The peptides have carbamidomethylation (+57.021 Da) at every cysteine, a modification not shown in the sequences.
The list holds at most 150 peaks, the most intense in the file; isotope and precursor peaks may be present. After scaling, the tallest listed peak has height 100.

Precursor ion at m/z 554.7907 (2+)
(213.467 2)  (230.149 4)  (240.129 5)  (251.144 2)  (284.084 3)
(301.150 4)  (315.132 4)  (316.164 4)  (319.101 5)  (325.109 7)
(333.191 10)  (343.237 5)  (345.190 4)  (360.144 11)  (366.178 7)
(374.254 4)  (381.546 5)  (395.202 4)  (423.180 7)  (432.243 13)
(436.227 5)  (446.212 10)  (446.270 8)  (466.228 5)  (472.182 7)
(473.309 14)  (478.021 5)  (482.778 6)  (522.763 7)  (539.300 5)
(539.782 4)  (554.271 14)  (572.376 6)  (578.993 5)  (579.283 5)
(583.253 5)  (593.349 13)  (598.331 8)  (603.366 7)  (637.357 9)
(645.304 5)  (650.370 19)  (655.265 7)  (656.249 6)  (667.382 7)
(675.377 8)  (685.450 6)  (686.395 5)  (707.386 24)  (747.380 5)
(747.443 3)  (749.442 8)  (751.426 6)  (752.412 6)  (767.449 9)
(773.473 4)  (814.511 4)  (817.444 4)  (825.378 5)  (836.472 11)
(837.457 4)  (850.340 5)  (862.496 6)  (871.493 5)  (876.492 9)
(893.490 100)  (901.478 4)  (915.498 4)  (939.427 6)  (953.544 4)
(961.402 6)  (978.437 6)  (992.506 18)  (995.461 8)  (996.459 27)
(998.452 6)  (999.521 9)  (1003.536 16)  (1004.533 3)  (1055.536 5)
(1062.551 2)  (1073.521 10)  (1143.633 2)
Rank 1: SQGSVGFLWK, probability 99%
Modified residues: none
Calculated monoisotopic mass: 1107.5713 Da
Precursor mass error: -4.0 ppm
Share of listed intensity explained: 30%
Bonds covered: 7 of 9
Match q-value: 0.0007
Precursor neutral mass: 1107.567 Da
Peptide ends: one end was not made by the enzyme
Fragment annotation: GSVG internal (301.150) | y2-NH3 (316.164) | y2 (333.191) | y3 (446.270) | y4 (593.349) | b7-H2O (645.304) | y5 (650.370) | y6 (749.442) | y7 (836.472) | y8 (893.490) | y9-H2O (1003.536) | y9-H2O isotope (1004.533)

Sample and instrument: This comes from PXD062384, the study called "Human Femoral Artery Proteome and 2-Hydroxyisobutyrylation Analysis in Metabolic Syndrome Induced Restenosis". Organism: Homo sapiens. Proteins were cut into peptides with trypsin. The mass spectrometer used for acquisition was timsTOF Pro. Fragments with a clear isotope pattern were recalculated as singly charged ions.